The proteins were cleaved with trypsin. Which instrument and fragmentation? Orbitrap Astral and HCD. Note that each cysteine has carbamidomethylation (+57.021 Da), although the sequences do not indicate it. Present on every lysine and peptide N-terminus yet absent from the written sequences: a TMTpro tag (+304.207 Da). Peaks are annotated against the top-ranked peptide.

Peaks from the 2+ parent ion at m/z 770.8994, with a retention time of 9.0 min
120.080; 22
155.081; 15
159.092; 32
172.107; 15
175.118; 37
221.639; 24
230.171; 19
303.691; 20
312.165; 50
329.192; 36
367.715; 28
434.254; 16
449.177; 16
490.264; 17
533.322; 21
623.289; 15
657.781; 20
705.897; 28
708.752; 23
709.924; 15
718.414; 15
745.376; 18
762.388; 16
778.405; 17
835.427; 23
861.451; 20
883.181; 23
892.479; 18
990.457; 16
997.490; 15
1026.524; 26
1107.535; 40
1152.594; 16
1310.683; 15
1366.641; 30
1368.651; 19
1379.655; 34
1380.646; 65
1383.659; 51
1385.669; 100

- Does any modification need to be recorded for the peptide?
  No modifications to list.

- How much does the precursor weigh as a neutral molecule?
  With 1.00728 as the proton mass, (m/z − 1.00728) × 2 = 1539.784 Da.

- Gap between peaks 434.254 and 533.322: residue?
  A residue mass of 99.068, that of valine (V), matches the observed gap of 99.068.

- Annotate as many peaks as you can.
  175.118: y(1) | 329.192: y(3) | 1107.535: y(9) | 434.254: b(1) | 533.322: b(2) | 778.405: b(4) | 1026.524: b(6) | 312.165: y(3)-NH3 | 745.376: y(6)-H2O | 990.457: y(8)-H2O | 762.388: precursor-NH3++ | 120.080: immonium F | 159.092: immonium W

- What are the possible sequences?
    EVMNTFWPGR, 99%

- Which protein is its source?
  Sacsin (SACS, Q9NZJ4), residues 749 to 758.

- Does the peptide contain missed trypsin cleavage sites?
  No.